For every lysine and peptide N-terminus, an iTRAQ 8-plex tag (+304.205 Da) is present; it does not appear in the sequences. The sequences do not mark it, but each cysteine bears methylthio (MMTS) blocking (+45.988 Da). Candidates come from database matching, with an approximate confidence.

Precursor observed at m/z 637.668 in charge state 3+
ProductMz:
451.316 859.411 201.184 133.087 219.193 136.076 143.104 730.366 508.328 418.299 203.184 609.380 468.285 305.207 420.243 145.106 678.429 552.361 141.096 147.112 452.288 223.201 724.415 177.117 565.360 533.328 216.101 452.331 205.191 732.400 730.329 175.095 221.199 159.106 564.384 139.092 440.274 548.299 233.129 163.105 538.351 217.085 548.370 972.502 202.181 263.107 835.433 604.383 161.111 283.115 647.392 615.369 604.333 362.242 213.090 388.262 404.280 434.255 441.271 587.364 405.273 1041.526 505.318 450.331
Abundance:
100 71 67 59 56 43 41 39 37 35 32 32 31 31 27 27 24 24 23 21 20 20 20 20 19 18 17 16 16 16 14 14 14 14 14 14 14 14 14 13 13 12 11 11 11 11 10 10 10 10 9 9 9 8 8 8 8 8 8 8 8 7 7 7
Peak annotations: Y immonium 136.076, a1 440.274, y1 451.316, y3 609.380, y4 724.415, b3 730.366, y5-NH3 835.433, b4 859.411, b5 972.502, b6-H2O 1041.526
Leading candidate: YFDEISQDTGK
Estimated confidence: very strong, 99%
Close rivals: none
Calculated mass: 1909.9883 Da
Bond coverage: 6 of 10
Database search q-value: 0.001
Protein: Eukaryotic peptide chain release factor subunit 1 (ETF1, P62495)
Species: Homo sapiens
Stretches of unproven order: Y1-D3, S6-Q7, T9-G10

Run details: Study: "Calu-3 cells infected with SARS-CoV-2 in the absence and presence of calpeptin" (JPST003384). The specimen is from Homo sapiens. The sample: strain: Calu-3; material: cells. Proteins were proteolysed with trypsin. Mass spectrometer: TripleTOF 5600.